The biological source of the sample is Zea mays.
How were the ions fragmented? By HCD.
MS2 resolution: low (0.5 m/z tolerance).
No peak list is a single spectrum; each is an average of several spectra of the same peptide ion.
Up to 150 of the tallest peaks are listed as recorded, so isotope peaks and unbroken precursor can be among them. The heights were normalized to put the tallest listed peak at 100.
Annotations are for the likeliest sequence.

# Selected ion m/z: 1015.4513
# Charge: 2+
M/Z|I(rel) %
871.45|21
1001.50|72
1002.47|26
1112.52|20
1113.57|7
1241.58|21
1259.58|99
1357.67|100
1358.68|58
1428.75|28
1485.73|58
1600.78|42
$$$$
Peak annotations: 1001.50 y8; 1002.47 y8 iso1; 1112.52 y9-NH3; 1113.57 y9-NH3 iso1; 1241.58 y10-NH3; 1357.67 y11; 1358.68 y11 iso1; 1428.75 y12; 1485.73 y13
Rank 1: DTTLNGAVEQMYNEMASR
P(correct): 0.60